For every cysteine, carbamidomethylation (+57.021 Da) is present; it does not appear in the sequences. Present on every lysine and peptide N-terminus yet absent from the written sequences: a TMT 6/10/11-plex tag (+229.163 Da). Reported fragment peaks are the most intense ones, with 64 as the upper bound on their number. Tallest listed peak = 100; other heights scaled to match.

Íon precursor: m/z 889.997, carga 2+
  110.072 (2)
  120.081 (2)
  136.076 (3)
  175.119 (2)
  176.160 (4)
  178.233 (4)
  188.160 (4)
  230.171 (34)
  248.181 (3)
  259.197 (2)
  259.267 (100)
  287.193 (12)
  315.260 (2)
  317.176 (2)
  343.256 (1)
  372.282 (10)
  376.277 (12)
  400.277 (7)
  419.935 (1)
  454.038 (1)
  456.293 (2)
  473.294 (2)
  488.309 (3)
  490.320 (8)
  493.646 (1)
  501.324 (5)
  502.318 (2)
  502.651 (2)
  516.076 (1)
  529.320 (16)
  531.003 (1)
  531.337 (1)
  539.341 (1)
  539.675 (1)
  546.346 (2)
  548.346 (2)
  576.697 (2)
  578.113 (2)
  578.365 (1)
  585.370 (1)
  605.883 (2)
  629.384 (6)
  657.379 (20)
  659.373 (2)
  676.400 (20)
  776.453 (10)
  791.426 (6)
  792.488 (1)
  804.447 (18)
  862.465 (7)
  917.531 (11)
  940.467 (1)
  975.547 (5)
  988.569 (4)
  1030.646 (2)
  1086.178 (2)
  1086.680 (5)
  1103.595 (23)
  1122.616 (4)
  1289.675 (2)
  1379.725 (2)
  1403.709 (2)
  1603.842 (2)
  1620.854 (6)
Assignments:
ion	m/z
tag ion	230.171
b8	1103.595
b4	657.379
y3	676.400
b5	804.447
b3	529.320
y1	376.277
b1	287.193
b6	917.531
a5	776.453
a2	372.282
y2	490.320
b2	400.277
y5	862.465
y4	791.426
a4	629.384
a3	501.324
y6	975.547
y7	1122.616
b7	988.569
Imm-F	120.081
y2-NH3	473.294
a1	259.197
b10	1403.709
y3-NH3	659.373
y9	1379.725
b9	1289.675
Match: GIEQFLADWNK - 99%
Matched intensity: 59% | Protein: Transaldolase (tal, P19669) | Position in protein: 202-212 | Protein's organism: Bacillus subtilis | Neutral mass: 1777.979 Da | Stretches of unproven order: none

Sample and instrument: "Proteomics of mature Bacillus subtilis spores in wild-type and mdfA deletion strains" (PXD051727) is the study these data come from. Sampled organism(s): Bacillus subtilis PY79. Experimental condition: strain: PY79; material: mature spores; extract: high pH reversed-phase peptide fraction; fraction: 6. Proteins were cut into peptides with trypsin. Measured on Orbitrap Fusion.